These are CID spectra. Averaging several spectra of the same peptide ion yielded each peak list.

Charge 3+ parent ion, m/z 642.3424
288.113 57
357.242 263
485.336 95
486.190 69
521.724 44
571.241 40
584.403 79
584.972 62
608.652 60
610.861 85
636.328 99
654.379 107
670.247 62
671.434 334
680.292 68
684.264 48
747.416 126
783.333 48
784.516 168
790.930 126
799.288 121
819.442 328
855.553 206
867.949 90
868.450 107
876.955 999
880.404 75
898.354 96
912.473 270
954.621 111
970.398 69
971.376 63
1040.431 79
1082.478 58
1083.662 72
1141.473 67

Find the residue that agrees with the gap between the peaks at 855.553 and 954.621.
Spacing 99.068 -> valine (V), residue mass 99.068.

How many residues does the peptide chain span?
Residues: 18.

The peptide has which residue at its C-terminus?
The residue is lysine (K).

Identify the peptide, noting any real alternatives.
TADGSWSHEVAISVKPLK (confident)

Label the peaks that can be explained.
876.955 is y16 2+, 671.434 is y6, 819.442 is y15 2+, 912.473 is y17 2+, 357.242 is y3, 855.553 is y8, 784.516 is y7, 790.930 is y14 2+, 747.416 is y13 2+, 954.621 is y9, 654.379 is y12 2+, 868.450 is y16-H2O 2+ M+1, 636.328 is p-H2O 3+, 485.336 is y4, 867.949 is y16-H2O 2+, 610.861 is y11 2+, 584.403 is y5, 1083.662 is y10, 486.190 is b9 2+, 1141.473 is b11, 971.376 is b9, 584.972 is y16 3+, 608.652 is y17 3+, 288.113 is b3, 571.241 is b11 2+